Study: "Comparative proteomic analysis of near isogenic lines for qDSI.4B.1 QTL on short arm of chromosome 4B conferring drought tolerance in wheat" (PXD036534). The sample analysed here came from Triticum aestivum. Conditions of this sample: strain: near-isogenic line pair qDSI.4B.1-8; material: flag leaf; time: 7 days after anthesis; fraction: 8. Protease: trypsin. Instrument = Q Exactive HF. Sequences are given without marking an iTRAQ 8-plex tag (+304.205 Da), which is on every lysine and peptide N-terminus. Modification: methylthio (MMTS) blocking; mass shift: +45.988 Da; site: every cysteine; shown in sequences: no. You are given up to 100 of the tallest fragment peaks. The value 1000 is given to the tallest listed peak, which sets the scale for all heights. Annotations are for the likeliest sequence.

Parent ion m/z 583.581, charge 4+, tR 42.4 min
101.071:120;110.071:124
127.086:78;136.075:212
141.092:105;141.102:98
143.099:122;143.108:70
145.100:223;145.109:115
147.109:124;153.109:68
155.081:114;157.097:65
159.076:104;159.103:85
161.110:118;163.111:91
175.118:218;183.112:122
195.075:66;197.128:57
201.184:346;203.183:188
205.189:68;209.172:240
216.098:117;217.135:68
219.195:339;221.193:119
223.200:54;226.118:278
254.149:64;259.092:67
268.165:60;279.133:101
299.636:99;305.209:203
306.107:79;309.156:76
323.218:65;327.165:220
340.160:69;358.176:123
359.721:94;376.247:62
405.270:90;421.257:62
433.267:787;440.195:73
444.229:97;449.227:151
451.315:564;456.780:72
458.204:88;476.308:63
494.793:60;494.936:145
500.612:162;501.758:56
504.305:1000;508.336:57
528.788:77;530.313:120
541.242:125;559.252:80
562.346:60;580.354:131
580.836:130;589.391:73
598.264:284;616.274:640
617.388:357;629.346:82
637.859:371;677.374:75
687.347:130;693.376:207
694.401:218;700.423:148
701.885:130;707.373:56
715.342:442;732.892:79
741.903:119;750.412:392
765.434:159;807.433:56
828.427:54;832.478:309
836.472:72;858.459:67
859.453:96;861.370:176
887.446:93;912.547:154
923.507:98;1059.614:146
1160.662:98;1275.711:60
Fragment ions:
  175.118 y1
  912.547 y5
  456.780 y5²⁺
  1059.614 y6
  530.313 y6²⁺
  1160.662 y7
  580.836 y7²⁺
  637.859 y8²⁺
  701.885 y9²⁺
  750.412 y10²⁺
  500.612 y10³⁺
  807.433 y11²⁺
  433.267 b1
  504.305 b2
  617.388 b3
  832.478 b5
  629.346 y8-NH3²⁺
  693.376 y9-NH3²⁺
  741.903 y10-NH3²⁺
  700.423 b4-H2O
  405.270 a1
  476.308 a2
  589.391 a3
  340.160 internal-NPQ
  101.071 imm(Q)
  305.209 tag ion
Best candidate: QAITNPQNTFFGTKR
Match confidence: 99%
Modified residues: only the fixed ones
Chemical formula: C90[13C]14H167N29[15N]2O29
Monoisotopic mass: 2330.2956 Da
Order not fixed by the main ion series: F11-K14